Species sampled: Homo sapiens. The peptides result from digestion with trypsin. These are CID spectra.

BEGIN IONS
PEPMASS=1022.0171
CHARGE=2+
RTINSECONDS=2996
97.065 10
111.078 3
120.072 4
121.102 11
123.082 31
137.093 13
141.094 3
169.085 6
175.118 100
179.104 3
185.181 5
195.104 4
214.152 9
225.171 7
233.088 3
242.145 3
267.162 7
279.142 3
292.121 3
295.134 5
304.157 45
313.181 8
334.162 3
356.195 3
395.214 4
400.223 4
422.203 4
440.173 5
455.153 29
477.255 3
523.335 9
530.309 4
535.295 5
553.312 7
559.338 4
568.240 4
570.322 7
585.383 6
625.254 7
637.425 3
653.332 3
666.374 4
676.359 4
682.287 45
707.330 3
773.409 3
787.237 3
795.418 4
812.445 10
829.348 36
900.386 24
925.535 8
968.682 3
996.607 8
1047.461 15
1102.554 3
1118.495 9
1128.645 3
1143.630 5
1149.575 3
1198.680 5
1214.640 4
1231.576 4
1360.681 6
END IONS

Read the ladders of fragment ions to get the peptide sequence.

A neutral mass of 2042.020 Da follows from the precursor at m/z 1022.0171 with charge 2+.

Reading from the C-terminal end, the y series starts at water plus a proton (19.018):
y1 175.118: +156.100 = R
y2 304.157: +129.039 = E
y3 455.153: +150.996 = C(+47.98)
y4 568.240: +113.087 = L/I
y5 625.254: +57.014 = G
y6 682.287: +57.033 = G
y7 829.348: +147.061 = F
y8 900.386: +71.038 = A
y9 1047.461: +147.075 = F
y10 1118.495: +71.034 = A
y11 1231.576: +113.081 = L/I
How far from the last y ion to MH+? 811.45 = a gap, left open

b-ion ladder, read starting at the N-terminus, from a single proton (1.007):
b(n) 313.181: +312.174 = a gap, left open
b(n) 400.223: +87.042 = S
b(n) 570.322: +170.099 = a gap that may be A + V, or G + L/I (this step gives no order)
b(n) 812.445: +242.123 = a gap that may be E + L/I, or K + N (this step gives no order)
b(n) 925.535: +113.090 = L/I
b(n) 1143.630: +218.095 = a gap that may be A + F (this step gives no order)

Putting the steps together: <312.174>S<170.099><242.123>LAFAFGGLC(triox)ER. This is not a full sequence. Mass does not tell L from I, so L stands for either.

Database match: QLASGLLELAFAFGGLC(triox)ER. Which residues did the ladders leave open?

QLA weighs 312.180, for the gap of 312.174.
GL weighs 170.106, for the gap of 170.099.
LE weighs 242.127, for the gap of 242.123.
The whole peptide comes to 2042.014 Da, against 2042.020 measured.

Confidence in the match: 90%
Annotated peaks: y1 (175.118), y6 (682.287), y2 (304.157), y7 (829.348), y3 (455.153), y8 (900.386), y9 (1047.461), b8 (812.445), a2 (214.152), y10 (1118.495), b3 (313.181), b9 (925.535), y5 (625.254), b6 (570.322), b11 (1143.630), b4 (400.223), y11 (1231.576), y4 (568.240), b8-NH3 (795.418), b7-NH3 (666.374)